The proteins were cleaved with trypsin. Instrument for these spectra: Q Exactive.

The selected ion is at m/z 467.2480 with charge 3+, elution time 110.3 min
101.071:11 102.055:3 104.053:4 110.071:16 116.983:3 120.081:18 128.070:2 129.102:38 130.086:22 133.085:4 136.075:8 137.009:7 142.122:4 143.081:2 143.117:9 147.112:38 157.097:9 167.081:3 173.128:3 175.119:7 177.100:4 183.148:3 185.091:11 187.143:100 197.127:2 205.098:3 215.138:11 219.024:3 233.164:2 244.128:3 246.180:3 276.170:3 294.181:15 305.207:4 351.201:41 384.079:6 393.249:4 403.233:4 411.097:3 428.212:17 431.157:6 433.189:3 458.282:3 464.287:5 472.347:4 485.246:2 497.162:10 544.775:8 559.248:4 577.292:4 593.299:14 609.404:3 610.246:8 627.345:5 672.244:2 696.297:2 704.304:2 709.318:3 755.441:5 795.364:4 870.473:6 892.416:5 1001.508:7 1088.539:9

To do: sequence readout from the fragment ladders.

Given a precursor m/z of 467.2480 and a charge of 3+, the neutral mass equals 1398.722 Da.

The y series goes from the C-terminus, and its starting value is water plus a proton (19.018):
y1 147.112: +128.094 = K
y2 294.181: +147.069 = F
y3 393.249: +99.068 = V
y4 464.287: +71.038 = A
y5 627.345: +163.058 = Y
y6 755.441: +128.096 = K
y7 870.473: +115.032 = D
y8 1001.508: +131.035 = M
y9 1088.539: +87.031 = S
Last y -> MH+ (whole peptide): 311.19 = an unresolved gap

Result: {311.19}SMDKYAVFK, incomplete where a mass is shown.

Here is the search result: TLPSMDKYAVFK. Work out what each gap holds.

- TLP: calculated 311.185, observed 311.19
Whole peptide: calculated 1398.722 Da, measured 1398.722.

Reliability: confident, 99%
Annotated peaks: {"104.053": "immonium M", "120.081": "immonium F", "129.102": "y1-H2O", "130.086": "y1-NH3", "136.075": "immonium Y", "147.112": "y1", "157.097": "int. PS-CO", "167.081": "int. PS-H2O", "185.091": "int. PS", "187.143": "a2", "197.127": "y3²⁺", "215.138": "b2", "244.128": "int. DK", "276.170": "y2-H2O", "294.181": "y2", "393.249": "y3", "431.157": "int. PSMD", "464.287": "y4", "544.775": "y9²⁺", "559.248": "int. PSMDK", "593.299": "y10²⁺", "627.345": "y5", "755.441": "y6", "870.473": "y7", "1001.508": "y8", "1088.539": "y9"}